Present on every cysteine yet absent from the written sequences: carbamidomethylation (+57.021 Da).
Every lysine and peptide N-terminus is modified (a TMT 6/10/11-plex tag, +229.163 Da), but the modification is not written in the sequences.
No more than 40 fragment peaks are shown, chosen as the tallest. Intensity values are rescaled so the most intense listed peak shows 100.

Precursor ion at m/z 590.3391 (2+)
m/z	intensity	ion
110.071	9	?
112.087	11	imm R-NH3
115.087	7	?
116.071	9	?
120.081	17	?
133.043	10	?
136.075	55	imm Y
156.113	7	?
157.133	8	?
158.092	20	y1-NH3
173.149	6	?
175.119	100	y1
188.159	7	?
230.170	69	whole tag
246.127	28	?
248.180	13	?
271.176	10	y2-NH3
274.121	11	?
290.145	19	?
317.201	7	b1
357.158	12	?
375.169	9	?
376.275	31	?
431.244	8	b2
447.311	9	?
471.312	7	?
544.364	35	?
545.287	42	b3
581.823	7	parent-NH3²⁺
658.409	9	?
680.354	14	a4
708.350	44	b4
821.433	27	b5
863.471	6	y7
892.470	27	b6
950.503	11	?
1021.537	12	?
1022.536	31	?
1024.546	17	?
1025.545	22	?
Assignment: SNNYLALR
Estimated probability: 99%
PTMs: only the fixed ones | Intensity explained: 56% | Bond coverage: 7 of 7 | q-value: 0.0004 | Protein: Thrombospondin type-1 domain-containing protein 4 (Thsd4, Q3UTY6) | Residues: 448-455 | Protein's organism: Mus musculus

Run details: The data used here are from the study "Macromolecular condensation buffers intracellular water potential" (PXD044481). The analysed material came from Mus musculus. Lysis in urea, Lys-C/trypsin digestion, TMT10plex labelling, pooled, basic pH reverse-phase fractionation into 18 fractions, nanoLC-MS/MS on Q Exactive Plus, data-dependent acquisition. Recorded for this sample: material: primary lung fibroblasts; tmt channels: control, hypoosmotic, hyperosmotic, low temperature, high temperature (duplicates) mixed in one run. The peptides come from proteins digested with trypsin. The experiment used HCD for fragmentation.